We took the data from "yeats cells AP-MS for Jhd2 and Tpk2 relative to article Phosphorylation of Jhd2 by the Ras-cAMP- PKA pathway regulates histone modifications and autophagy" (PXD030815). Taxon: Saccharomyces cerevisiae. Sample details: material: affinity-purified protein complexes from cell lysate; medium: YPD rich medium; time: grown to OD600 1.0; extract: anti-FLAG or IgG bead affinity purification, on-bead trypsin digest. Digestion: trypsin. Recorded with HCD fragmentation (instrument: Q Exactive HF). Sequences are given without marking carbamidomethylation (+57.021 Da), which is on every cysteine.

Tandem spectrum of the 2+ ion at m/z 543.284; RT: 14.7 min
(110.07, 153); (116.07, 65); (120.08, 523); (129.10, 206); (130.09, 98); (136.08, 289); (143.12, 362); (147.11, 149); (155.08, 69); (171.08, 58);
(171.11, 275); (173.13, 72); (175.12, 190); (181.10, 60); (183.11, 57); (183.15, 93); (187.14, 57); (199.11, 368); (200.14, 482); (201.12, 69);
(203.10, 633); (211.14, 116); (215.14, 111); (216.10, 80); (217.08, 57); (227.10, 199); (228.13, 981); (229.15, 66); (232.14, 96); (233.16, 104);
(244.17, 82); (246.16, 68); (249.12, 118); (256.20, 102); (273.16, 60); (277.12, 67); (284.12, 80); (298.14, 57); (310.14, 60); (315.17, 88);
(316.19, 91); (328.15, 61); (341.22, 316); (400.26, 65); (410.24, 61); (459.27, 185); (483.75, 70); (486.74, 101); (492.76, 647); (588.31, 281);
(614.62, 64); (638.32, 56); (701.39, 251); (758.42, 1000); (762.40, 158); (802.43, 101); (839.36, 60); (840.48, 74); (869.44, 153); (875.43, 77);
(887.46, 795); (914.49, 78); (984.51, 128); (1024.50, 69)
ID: TPEGLENIGR (99%)
PTMs: none
Chemical formula: C45H76N14O17
Taxon: Saccharomyces cerevisiae
Peptide ends: one end was not made by the enzyme
Residues whose order the peaks leave open: N7-I8
Explained peaks: 171.11 -> a2 | 175.12 -> y1 | 181.10 -> b2-H2O | 199.11 -> b2 | 232.14 -> y2 | 284.12 -> int. PEG | 310.14 -> b3-H2O | 328.15 -> b3 | 459.27 -> y4 | 483.75 -> y9-H2O++ | 492.76 -> y9++ | 588.31 -> y5 | 701.39 -> y6 | 758.42 -> y7 | 887.46 -> y8 | 984.51 -> y9